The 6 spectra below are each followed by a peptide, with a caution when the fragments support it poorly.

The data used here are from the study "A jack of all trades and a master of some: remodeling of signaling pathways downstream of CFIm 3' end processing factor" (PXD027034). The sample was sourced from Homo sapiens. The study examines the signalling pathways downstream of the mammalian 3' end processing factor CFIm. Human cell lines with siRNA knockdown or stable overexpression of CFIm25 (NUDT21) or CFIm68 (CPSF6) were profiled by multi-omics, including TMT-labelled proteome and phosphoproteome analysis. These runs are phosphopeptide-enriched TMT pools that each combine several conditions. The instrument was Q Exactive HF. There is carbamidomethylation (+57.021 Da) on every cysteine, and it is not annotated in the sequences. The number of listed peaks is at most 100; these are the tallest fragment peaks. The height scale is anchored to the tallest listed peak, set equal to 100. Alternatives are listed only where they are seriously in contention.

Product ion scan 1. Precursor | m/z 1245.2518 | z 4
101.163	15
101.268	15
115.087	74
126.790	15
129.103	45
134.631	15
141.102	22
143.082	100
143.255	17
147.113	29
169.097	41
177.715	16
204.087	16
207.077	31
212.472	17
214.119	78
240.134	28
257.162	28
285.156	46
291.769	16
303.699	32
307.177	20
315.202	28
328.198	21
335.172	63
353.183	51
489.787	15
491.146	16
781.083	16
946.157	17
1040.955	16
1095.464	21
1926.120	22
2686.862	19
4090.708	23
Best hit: not identified

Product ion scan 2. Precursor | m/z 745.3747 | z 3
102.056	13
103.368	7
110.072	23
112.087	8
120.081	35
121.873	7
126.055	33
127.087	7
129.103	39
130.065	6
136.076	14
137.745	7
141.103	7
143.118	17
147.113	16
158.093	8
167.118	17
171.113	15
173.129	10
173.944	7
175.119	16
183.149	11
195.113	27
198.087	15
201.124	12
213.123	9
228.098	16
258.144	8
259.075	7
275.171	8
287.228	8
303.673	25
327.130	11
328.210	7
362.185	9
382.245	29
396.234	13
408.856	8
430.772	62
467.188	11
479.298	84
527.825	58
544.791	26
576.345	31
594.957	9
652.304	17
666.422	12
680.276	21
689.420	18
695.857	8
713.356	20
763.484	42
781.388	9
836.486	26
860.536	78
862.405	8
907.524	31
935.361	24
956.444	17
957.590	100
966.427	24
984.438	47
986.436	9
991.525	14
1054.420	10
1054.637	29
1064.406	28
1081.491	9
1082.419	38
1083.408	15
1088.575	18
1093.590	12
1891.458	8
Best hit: no reliable match

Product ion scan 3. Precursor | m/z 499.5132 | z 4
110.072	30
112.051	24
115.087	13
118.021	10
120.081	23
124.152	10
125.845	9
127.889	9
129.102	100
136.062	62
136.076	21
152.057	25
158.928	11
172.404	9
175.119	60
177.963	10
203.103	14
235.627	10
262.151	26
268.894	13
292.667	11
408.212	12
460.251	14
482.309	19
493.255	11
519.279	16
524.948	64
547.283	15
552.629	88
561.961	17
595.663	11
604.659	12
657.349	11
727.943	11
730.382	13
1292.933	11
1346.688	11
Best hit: none found

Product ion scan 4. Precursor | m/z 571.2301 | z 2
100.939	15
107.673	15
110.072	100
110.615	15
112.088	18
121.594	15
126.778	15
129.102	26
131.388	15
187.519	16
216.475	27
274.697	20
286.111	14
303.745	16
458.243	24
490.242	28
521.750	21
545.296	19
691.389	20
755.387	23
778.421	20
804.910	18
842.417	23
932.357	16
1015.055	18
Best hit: unidentified

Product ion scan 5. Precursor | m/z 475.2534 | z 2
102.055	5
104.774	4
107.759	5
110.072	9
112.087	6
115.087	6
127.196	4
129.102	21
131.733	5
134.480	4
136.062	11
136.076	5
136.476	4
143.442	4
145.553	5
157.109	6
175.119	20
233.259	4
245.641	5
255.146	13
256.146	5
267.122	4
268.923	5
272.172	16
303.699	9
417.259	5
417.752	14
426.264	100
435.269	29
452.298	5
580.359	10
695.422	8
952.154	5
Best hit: not identified

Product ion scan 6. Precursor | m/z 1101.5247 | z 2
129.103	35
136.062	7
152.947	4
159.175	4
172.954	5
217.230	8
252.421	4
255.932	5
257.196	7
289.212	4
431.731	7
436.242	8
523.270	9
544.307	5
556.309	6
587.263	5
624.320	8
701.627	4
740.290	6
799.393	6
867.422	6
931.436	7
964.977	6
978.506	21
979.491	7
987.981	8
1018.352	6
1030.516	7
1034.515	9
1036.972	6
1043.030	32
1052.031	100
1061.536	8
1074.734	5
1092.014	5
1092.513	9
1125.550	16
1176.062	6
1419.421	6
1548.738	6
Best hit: unassigned